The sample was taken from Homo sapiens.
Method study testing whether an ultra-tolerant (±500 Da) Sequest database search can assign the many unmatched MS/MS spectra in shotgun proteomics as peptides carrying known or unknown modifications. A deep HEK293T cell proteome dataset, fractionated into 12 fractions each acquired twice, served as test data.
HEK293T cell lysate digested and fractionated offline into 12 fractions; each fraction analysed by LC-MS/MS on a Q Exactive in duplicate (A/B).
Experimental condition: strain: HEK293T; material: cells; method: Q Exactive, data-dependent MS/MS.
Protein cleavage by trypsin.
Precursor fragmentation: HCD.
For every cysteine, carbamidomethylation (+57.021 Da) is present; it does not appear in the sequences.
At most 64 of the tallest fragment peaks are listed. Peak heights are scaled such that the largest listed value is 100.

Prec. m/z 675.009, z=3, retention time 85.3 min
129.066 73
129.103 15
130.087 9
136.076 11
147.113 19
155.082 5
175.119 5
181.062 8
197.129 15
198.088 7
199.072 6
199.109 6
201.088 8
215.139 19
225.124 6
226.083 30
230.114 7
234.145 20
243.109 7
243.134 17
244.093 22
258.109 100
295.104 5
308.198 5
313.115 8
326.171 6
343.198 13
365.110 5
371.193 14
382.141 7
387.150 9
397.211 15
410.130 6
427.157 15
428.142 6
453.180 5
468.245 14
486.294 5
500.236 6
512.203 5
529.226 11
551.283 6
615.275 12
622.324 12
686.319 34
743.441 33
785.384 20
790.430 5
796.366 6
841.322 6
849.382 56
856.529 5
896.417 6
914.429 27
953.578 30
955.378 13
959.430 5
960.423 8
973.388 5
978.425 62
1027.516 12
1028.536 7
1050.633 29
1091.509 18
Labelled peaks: 743.441 = y(6)+ | 226.083 = b(2)-NH3+ | 953.578 = y(8)+ | 1050.633 = y(9)+ | 147.113 = y(1)+ | 427.157 = b(4)-H2O+ | 129.103 = y(1)-H2O+ | 955.378 = b(9)-H2O+ | 529.226 = internal PTSEN | 130.087 = y(1)-NH3+ | 313.115 = b(3)-NH3+ | 243.109 = b(2)+ | 428.142 = b(4)-NH3+ | 308.198 = internal PPL | 973.388 = b(9)+ | 856.529 = y(7)+
Proposed peptide: QNSDPTSENPPLPTRIEK, 0.90
Formula: C85H139N25O32; Order not fixed by the main ion series: Q1-N2, S3-N9, P13-E17
Looks chimeric with: GAEIEYAM(+15.99)AYSK, charge 2, m/z 674.81; its peaks: 129.066 = b(2)+ | 234.145 = y(2)+ | 258.109 = b(3)+ | 371.193 = b(4)+ | 397.211 = y(3)+ | 468.245 = y(4)+ | 500.236 = b(5)+ | 686.319 = y(6)+ | 849.382 = y(7)+ | 978.425 = y(8)+ | 1091.509 = y(9)+